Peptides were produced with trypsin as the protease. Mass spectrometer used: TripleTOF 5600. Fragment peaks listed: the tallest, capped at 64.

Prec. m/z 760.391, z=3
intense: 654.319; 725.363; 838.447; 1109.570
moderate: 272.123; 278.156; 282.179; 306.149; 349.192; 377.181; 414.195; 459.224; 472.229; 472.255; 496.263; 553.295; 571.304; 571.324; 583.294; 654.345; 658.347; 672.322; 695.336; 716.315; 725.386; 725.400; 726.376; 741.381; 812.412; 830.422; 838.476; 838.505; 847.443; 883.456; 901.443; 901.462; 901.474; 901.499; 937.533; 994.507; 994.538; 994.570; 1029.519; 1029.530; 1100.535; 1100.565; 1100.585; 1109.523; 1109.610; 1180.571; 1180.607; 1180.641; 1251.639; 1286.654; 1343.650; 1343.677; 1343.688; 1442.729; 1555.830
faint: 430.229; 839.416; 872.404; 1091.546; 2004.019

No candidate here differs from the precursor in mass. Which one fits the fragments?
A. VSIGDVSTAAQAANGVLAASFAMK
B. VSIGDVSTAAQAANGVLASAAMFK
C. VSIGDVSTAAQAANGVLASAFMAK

It is A, VSIGDVSTAAQAANGVLAASFAMK.

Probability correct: 0.99
Matched peaks:
278.156 y2
349.192 y3
496.263 y4
583.294 y5
654.319 y6
725.363 y7
838.447 y8
937.533 y9
994.538 y10
725.386 y15++
571.304 b6
658.347 b7
830.422 b9
901.462 b10
1029.519 b11
1100.565 b12
1091.546 y11-NH3
282.179 b3-H2O
553.295 b6-H2O
741.381 b8-H2O
812.412 b9-H2O
883.456 b10-H2O
272.123 int(GDV)
377.181 int(AASF)